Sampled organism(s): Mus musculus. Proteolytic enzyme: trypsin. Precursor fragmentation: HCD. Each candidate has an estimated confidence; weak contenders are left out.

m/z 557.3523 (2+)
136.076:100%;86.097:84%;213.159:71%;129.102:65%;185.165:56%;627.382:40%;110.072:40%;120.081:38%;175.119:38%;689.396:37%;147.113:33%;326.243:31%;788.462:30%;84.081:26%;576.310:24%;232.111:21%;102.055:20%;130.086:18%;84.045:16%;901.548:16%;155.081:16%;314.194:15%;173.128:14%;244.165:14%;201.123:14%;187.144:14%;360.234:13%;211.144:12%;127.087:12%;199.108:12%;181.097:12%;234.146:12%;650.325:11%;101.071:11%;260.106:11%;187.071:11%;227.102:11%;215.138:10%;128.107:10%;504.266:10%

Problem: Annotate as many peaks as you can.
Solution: 84.081 is K-17 immonium, 86.097 is L/I immonium, 129.102 is y1-18, 130.086 is y1-17, 147.113 is y1, 185.165 is a2, 213.159 is b2, 326.243 is b3, 360.234 is y3, 576.310 is y5, 689.396 is y6, 788.462 is y7, 901.548 is y8

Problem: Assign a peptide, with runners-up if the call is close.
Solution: VLIVITDGRK
Posterior probability: 99%

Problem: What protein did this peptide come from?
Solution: Integrin alpha-X (Itgax, Q9QXH4), residues 254 to 263.